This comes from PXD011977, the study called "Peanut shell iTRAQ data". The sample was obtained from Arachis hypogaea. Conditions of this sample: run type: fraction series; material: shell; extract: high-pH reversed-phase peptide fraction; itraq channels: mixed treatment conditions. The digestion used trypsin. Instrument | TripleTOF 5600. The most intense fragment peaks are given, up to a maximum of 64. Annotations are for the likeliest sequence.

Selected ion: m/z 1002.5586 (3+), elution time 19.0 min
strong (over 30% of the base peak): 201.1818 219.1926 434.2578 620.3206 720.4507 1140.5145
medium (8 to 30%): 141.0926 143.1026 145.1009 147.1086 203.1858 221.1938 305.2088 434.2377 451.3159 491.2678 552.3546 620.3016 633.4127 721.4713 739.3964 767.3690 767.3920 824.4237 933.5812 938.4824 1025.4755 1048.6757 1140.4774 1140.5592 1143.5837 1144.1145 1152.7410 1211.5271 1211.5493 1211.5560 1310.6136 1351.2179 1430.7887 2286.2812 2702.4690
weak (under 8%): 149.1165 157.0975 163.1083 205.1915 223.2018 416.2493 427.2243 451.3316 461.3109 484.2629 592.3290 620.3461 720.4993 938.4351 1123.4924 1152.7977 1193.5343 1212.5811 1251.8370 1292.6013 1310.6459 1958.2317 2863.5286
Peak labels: 451.32 = y1 +K[+304.2054]; 720.45 = y4 +PAT; 1152.74 = y5 +K[+304.2054]; 1251.84 = y6 +V; 933.58 = y12^2; 434.26 = b1 +[+304.2054]-E; 491.27 = b2 +G; 620.32 = b3 +E; 767.39 = b4 +F; 824.42 = b5 +G; 938.44 = b6 +N; 1025.48 = b7 +S; 1140.51 = b8 +D; 1211.55 = b9 +A; 1310.61 = b10 +V; 1123.49 = b8-NH3; 1193.53 = b9-H2O; 1292.60 = b10-H2O; 592.33 = a3; 739.40 = a4
Best match: [+304.2054]-EGEFGNSDAVTEITVK[+304.2054]PATK[+304.2054]
Reliability: almost certain, 99%
Could also be: none close
Elemental formula: C111[13C]21H217N32[15N]3O43; Matched intensity: 41%; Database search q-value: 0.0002; Source protein: Patellin-3 (Ahy_A03g012295, A0A445DT01)